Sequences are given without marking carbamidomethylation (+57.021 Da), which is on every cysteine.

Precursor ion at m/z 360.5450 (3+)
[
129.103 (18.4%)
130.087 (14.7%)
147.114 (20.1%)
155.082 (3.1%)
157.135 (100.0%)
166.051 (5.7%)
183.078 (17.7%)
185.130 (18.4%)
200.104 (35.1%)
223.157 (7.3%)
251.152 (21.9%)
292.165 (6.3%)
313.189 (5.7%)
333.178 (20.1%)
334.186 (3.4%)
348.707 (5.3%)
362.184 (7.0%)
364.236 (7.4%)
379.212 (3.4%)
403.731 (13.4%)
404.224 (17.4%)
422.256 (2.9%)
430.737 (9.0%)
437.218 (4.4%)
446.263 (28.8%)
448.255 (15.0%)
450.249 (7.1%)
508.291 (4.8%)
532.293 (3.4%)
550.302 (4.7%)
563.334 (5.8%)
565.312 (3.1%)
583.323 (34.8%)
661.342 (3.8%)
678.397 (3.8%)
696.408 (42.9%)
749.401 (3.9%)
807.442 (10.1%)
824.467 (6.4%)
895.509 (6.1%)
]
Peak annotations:
y(1) +K 147.114
y(3) +GE 333.178
y(4) +L 446.263
y(5) +H 583.323
y(5)(2+) 292.165
y(6) +L 696.408
y(6)(2+) 348.707
y(7) +Q 824.467
y(8) +A 895.509
y(8)(2+) 448.255
b(2) +AL 185.130
y(1)-H2O 129.103
y(1)-NH3 130.087
y(5)-H2O 565.312
y(6)-H2O 678.397
y(7)-NH3 807.442
y(7)-H2O(2+) 403.731
y(7)-NH3(2+) 404.224
a(2) 157.135
internal AQ 200.104
internal LH-CO 223.157
internal LH 251.152
internal LAQ 313.189
internal LHL 364.236
internal QLH 379.212
internal HLGE 437.218
internal AQLH 450.249
Ranked matches:
  ALAQLHLGEK 99%
Mods: none | Mass error: -0.3 ppm | Bonds covered: 7 of 9 | From protein: Protein purity of essence (LOC113494523, A0A7E5VK81) | Position in protein: 1906-1915 | Organism: Trichoplusia ni | Neutral mass: 1078.613 Da

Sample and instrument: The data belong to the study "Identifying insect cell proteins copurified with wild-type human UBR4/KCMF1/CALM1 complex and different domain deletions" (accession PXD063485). The specimen is from Trichoplusia ni. Protein cleavage by trypsin. Spectra were recorded on Orbitrap Exploris 480 using HCD fragmentation.